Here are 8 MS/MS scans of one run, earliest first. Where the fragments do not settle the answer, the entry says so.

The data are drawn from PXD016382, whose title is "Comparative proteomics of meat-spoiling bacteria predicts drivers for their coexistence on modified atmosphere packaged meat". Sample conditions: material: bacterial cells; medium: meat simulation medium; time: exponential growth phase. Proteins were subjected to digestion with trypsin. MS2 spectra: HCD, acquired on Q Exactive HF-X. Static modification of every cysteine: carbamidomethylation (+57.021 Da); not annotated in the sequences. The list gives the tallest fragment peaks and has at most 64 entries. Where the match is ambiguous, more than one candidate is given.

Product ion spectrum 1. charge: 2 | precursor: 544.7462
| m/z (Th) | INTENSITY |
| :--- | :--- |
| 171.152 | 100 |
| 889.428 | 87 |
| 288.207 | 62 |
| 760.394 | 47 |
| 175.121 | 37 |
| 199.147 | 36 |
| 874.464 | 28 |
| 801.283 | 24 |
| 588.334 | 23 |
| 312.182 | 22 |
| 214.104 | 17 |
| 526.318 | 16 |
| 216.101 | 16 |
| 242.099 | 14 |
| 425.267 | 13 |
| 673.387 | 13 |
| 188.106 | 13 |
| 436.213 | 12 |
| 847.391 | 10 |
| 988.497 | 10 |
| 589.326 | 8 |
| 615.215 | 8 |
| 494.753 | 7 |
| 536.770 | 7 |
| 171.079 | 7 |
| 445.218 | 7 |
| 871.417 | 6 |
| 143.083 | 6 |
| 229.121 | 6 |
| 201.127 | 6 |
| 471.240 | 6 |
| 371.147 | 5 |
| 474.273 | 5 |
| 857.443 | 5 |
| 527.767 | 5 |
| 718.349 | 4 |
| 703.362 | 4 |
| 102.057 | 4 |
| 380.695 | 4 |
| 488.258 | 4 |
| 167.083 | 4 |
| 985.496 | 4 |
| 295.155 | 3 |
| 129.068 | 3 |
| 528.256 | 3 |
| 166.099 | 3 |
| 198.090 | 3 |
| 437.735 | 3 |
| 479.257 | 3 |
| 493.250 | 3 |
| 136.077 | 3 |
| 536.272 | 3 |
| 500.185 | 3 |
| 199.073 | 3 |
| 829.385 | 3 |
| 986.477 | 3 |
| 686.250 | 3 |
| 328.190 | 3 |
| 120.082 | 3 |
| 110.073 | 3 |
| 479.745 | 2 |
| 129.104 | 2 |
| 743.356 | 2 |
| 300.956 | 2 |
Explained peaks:
- y1, 175.121
- y2, 288.207
- y4, 474.273
- y5++, 295.155
- y6, 718.349
- y7, 829.385
- b3, 371.147
- b4, 500.185
- b5, 615.215
- b6, 686.250
- b7, 801.283
- b2-H2O, 242.099
- Imm-E, 102.057
Suggested sequence: QME(-h2o)EDADIR - 25%
Neutral mass: 1087.478 Da

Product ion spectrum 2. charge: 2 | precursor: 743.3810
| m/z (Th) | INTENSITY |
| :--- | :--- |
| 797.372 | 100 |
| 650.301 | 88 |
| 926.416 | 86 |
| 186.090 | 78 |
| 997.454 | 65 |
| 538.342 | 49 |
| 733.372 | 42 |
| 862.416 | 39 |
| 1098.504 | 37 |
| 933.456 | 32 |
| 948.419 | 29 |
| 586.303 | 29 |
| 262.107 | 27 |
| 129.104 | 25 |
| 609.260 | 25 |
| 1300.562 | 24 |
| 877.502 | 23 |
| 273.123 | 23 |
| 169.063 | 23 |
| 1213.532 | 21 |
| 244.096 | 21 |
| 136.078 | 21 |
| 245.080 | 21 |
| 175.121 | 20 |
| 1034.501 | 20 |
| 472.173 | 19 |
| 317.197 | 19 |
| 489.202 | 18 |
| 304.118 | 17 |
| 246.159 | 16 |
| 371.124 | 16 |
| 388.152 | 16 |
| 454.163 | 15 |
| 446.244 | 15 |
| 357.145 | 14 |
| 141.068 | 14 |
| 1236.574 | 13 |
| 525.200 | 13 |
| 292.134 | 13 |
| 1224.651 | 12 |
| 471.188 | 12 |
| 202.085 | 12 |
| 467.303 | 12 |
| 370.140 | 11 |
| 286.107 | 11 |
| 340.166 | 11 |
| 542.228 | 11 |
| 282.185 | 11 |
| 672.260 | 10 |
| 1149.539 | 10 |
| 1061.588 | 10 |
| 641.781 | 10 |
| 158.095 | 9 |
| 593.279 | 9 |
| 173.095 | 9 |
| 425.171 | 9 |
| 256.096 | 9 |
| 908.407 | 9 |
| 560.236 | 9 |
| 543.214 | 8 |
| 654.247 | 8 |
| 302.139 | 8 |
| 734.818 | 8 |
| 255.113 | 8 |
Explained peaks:
- y2, 262.107
- y3, 425.171
- y5, 609.260
- y9, 948.419
- b5, 467.303
- b6, 538.342
- b10, 877.502
- b12, 1061.588
- b13, 1224.651
- y2-H2O, 244.096
- y2-NH3, 245.080
- Imm-Y, 136.078
Suggested sequence: AGKPLAPGANPSYQD - 85%
Monoisotopic mass: 1484.7260 Da
Mass error: +14.5 ppm
Neutral mass: 1484.747 Da

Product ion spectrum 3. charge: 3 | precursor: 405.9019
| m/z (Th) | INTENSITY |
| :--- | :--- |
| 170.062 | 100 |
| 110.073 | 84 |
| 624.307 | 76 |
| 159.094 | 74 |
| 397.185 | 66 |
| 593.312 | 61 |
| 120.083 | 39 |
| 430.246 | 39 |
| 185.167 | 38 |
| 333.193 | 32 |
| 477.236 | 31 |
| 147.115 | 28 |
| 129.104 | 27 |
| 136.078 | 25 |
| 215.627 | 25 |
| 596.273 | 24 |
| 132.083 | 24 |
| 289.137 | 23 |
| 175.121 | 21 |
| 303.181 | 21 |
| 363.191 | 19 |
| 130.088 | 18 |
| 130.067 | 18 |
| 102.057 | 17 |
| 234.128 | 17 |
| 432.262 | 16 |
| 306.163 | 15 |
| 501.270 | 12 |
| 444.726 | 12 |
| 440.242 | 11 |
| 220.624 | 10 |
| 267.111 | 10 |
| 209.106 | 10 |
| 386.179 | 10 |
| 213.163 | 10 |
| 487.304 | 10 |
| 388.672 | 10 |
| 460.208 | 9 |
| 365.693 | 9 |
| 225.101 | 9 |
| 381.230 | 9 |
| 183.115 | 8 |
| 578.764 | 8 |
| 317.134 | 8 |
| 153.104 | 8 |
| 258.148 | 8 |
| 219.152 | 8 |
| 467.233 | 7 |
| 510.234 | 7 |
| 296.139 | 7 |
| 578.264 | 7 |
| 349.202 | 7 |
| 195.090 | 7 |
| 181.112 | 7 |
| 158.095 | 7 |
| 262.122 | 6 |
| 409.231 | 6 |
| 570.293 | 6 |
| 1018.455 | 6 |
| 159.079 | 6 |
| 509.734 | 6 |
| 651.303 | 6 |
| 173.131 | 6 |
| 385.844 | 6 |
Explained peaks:
- y1, 175.121
- y5, 593.312
- y6++, 365.693
- y8++, 444.726
- y9++, 501.270
- b2, 213.163
- y1-NH3, 158.095
- a2, 185.167
- int. SAH, 296.139
- int. AHP, 306.163
- Imm-H, 110.073
- Imm-Y, 136.078
Suggested sequence: VLLSAHPSYAR selected as M+2 - 75%
Neutral mass: 1214.684 Da (M+2 peak)

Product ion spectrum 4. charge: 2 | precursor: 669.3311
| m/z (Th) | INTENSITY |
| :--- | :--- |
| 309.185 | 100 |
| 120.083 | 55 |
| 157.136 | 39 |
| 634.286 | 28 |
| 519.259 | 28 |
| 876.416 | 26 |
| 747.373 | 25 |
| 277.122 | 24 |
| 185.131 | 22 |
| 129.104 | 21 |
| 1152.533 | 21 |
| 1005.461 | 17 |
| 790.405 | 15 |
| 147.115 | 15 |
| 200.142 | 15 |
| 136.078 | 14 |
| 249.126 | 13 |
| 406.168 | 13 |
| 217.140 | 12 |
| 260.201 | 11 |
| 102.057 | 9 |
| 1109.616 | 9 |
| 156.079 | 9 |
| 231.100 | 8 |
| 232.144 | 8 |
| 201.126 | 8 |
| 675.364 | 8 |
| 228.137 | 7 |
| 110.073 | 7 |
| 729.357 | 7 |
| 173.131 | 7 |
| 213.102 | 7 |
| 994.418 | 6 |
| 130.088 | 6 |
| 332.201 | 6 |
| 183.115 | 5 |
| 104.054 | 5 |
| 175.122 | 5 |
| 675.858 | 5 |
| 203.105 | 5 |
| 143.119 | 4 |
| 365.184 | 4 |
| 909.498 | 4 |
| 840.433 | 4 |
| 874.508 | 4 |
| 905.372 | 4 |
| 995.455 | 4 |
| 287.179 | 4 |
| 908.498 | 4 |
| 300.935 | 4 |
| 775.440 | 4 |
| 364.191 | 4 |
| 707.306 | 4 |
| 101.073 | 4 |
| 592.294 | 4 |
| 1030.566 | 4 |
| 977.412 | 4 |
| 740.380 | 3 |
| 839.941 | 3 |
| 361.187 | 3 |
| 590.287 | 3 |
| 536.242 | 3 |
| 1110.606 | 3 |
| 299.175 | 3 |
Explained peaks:
- y1, 175.122
- y2, 232.144
- y3, 361.187
- y5, 519.259
- y6, 634.286
- y7, 747.373
- y8, 876.416
- y9, 1005.461
- y10, 1152.533
- b2, 185.131
- b3, 332.201
- b5, 590.287
- y7-H2O, 729.357
- y7-H2O++, 365.184
- a2, 157.136
- int. TE-CO, 203.105
- int. TE, 231.100
- int. FE-CO, 249.126
- int. FE, 277.122
- int. FEE, 406.168
- Imm-E, 102.057
- Imm-F, 120.083
Suggested sequence: AIFEELDGTEGR selected as M+1 - 99%
Monoisotopic mass: 1335.6307 Da
From protein: Global transcriptional regulator CodY (codY, A0AAW9K762)
Location: 199-210
Neutral mass: 1336.648 Da (M+1 peak)

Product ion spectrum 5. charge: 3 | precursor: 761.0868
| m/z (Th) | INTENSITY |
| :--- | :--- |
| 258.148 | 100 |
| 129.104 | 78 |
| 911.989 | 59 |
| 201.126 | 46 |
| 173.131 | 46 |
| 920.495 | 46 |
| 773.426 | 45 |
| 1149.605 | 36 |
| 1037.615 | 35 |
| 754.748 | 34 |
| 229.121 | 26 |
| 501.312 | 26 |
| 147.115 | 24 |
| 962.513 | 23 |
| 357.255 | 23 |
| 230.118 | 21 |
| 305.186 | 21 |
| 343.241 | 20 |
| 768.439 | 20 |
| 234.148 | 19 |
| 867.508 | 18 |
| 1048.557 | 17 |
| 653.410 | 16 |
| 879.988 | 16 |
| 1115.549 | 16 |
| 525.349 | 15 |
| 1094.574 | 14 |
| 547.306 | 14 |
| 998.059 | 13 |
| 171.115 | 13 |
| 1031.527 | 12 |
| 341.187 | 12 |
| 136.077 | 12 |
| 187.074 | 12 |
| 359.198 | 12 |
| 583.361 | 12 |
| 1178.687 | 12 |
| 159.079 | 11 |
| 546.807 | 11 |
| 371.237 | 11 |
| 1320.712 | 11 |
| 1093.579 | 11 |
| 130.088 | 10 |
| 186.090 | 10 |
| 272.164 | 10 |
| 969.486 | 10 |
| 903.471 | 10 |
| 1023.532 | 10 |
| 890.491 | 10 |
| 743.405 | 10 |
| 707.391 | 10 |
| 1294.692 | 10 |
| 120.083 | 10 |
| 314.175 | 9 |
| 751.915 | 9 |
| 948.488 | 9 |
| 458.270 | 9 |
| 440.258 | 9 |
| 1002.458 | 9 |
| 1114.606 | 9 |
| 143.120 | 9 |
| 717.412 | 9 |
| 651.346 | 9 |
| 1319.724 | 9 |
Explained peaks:
- y11, 1178.687
- y17++, 911.989
- y18++, 962.513
- b2, 159.079
- b3, 258.148
- b5, 458.270
- y17-CH4SO++, 879.988
- y17-NH3++, 903.471
- b5-H2O, 440.258
- precursor-H2O+++, 754.748
- int. AGT, 230.118
- int. GTTV, 359.198
Suggested sequence: TGVVTPTAIM(ox)DPVHLAGTTVQR selected as M+1 - 40%
Neutral mass: 2280.239 Da (M+1 peak)

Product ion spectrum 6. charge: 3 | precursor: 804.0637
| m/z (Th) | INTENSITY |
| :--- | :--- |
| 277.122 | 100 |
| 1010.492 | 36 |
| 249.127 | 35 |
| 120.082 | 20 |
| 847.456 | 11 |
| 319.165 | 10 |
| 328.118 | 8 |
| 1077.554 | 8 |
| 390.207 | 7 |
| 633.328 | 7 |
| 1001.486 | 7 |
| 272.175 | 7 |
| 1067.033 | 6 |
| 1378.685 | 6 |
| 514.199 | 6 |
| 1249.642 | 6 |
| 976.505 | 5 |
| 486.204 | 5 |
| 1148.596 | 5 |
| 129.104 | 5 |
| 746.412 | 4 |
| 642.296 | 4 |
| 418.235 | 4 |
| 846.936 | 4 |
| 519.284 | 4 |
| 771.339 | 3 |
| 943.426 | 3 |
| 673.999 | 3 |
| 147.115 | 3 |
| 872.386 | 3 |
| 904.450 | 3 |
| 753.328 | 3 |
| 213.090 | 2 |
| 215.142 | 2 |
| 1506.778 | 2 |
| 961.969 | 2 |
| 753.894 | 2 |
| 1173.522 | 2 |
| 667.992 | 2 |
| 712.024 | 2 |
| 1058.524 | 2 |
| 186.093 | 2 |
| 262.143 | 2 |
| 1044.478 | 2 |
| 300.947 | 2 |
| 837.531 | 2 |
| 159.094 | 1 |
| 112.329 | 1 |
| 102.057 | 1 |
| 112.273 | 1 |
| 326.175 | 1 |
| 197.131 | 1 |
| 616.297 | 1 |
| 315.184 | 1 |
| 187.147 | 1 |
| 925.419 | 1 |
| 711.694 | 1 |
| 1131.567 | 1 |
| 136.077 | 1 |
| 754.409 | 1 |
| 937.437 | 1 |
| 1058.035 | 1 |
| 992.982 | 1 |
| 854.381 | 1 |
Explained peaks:
- y1, 147.115
- y2, 262.143
- y3, 319.165
- y4, 418.235
- y5, 519.284
- y6, 633.328
- y7, 746.412
- y8, 847.456
- y9, 976.505
- y10, 1077.554
- y11, 1148.596
- y12, 1249.642
- y13, 1378.685
- y14, 1506.778
- y14++, 753.894
- y15++, 846.936
- y16++, 904.450
- y17++, 961.969
- y18++, 1010.492
- y18+++, 673.999
- y19++, 1067.033
- y19+++, 711.694
- b2, 277.122
- b3, 390.207
- y1-H2O, 129.104
- y6-NH3, 616.297
- y11-NH3, 1131.567
- y18-H2O++, 1001.486
- y19-H2O++, 1058.035
- y19-NH3++, 1058.524
- b16-NH3++, 937.437
- a2, 249.127
- int. TL-CO, 187.147
- int. TL-H2O, 197.131
- int. PD, 213.090
- int. TL, 215.142
- int. WK, 315.184
- int. IPD, 326.175
- int. PDD, 328.118
- int. PDDW, 514.199
- int. PDDWK, 642.296
- int. PDDWKE, 771.339
- Imm-E, 102.057
- Imm-F, 120.082
- Imm-W, 159.094
- y19+++ isotope, 712.024
Suggested sequence: FEIPDDWKETATETLNTVGDK selected as M+1 - 99%
Monoisotopic mass: 2408.1384 Da
From protein: Daptomycin-sensing surface protein LiaX (liaX, A0AAW9JQL8)
Location: 201-221
Neutral mass: 2409.169 Da (M+1 peak)

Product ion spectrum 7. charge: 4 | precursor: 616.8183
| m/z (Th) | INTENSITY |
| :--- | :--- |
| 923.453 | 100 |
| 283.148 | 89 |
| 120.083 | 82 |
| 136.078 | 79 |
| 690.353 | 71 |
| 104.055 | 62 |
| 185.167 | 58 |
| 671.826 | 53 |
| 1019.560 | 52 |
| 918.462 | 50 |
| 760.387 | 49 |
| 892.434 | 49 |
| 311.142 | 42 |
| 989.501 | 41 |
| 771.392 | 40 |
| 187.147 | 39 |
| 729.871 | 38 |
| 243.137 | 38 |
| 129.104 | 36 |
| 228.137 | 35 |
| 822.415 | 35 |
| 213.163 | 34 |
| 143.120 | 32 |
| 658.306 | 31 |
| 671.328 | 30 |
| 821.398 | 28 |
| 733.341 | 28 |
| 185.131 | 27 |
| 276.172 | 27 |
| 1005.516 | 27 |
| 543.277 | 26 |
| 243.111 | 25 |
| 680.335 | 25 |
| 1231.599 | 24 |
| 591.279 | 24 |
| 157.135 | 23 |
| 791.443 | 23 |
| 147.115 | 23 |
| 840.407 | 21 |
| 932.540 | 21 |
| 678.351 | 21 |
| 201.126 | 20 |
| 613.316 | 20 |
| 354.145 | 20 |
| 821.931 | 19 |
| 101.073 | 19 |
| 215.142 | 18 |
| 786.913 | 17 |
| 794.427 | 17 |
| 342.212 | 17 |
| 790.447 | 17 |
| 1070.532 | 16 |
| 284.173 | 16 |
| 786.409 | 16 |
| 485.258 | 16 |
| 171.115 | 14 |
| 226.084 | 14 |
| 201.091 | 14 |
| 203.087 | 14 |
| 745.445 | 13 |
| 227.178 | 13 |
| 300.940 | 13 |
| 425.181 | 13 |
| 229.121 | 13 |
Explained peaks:
- y1, 147.115
- y2, 284.173
- y4, 543.277
- y5, 658.306
- y6, 771.392
- y7, 918.462
- y8, 989.501
- y10, 1231.599
- y11++, 680.335
- y12++, 729.871
- y13++, 786.409
- y14++, 821.931
- b2, 276.172
- b5, 591.279
- b6, 690.353
- b7, 821.398
- b8, 892.434
- b9, 1005.516
- y1-H2O, 129.104
- y11-H2O++, 671.328
- y11-NH3++, 671.826
- Imm-Q, 101.073
- Imm-M, 104.055
- Imm-F, 120.083
- y13++ isotope, 786.913
Suggested sequence: FKADEVMALVQNQAFLDQMHK selected as M+1 - 99%
Monoisotopic mass: 2462.2086 Da
From protein: Endolytic murein transglycosylase (mltG, A0AAW9K061)
Location: 168-188
Neutral mass: 2463.244 Da (M+1 peak)

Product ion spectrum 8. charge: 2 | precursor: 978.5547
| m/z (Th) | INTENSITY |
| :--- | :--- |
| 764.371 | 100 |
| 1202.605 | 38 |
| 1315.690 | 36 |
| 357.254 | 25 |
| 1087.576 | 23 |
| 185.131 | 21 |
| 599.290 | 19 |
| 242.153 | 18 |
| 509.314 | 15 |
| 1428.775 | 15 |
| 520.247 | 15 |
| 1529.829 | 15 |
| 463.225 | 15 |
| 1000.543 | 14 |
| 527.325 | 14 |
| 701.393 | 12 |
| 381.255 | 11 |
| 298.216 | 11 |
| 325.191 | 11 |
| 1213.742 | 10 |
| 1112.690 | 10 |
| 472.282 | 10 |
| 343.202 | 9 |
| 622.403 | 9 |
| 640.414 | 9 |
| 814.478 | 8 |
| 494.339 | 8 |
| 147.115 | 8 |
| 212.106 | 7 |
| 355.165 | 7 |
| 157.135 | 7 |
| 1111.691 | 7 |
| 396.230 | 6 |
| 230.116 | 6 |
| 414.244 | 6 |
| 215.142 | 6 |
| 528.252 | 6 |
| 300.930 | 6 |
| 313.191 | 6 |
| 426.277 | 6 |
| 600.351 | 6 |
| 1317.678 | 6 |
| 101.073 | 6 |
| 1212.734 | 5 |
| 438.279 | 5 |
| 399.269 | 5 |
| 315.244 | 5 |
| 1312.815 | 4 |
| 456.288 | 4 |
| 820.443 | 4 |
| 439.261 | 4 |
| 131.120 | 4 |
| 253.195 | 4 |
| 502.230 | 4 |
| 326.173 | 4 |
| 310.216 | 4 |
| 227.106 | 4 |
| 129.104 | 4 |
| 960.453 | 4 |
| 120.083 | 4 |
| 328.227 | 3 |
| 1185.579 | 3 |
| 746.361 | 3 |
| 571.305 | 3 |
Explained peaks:
- y1, 147.115
- y3, 357.254
- y4, 472.282
- y6, 701.393
- y7, 814.478
- y9, 1000.543
- y10, 1087.576
- y11, 1202.605
- y12, 1315.690
- y13, 1428.775
- y14, 1529.829
- b2, 185.131
- b3, 298.216
- b4, 426.277
- b5, 527.325
- b6, 640.414
- y1-H2O, 129.104
- y11-NH3, 1185.579
- y15-H2O++, 820.443
- b5-H2O, 509.314
- b6-H2O, 622.403
- a2, 157.135
- int. QT-H2O, 212.106
- int. TL, 215.142
- int. QT, 230.116
- int. IQ, 242.153
- int. TLL-H2O, 310.216
- int. AIQ, 313.191
- int. IQT-H2O, 325.191
- int. DPI, 326.173
- int. TLL, 328.227
- int. IQT, 343.202
- int. IQTL, 456.288
- Imm-Q, 101.073
Suggested sequence: LAIQTLLDSGELTQDPIK selected as M+1 - 99%
Monoisotopic mass: 1954.0623 Da
From protein: Multifunctional fusion protein (rph, A0AAW9JSX9)
Location: 139-156
Neutral mass: 1955.095 Da (M+1 peak)